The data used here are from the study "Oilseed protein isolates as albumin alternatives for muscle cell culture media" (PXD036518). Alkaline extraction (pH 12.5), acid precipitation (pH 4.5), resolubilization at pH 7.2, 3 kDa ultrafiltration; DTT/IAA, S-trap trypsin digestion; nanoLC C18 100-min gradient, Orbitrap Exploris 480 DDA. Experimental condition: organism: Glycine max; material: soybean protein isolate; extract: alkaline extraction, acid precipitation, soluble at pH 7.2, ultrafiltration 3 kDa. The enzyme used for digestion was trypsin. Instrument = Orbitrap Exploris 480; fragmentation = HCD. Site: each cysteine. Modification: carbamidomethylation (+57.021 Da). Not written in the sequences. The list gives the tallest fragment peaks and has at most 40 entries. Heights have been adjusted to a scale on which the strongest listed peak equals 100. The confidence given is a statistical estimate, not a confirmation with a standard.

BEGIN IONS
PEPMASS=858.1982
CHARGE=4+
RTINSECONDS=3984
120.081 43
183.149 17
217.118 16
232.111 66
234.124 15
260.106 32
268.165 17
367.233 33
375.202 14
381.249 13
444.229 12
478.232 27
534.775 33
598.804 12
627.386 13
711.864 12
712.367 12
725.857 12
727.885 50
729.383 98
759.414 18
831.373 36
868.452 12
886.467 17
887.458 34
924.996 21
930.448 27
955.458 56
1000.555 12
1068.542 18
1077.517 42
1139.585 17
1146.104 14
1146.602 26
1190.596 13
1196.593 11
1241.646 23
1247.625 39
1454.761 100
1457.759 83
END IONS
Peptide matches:
1. TNDRPSIGNLAGANSLLN(-nh3)ALPEEVIQHTFNLK, 35%
Precursor neutral mass: 3428.764 Da
Identified fragments: 759.414 [y6], 1000.555 [y8 +IQ], 1454.761 [y12], 727.885 [y12^2+], 868.452 [y15^2+ +N(-nh3)AL], 924.996 [y16^2+ +L], 1146.104 [y21^2+], 955.458 [b9], 478.232 [b9^2+], 1068.542 [b10 +L], 534.775 [b10^2+], 1139.585 [b11 +A], 1196.593 [b12 +G], 598.804 [b12^2+], 725.857 [b15-H2O^2+], 375.202 [int FNL], 120.081 [imm. F], 1146.602 [y21^2+ isotope]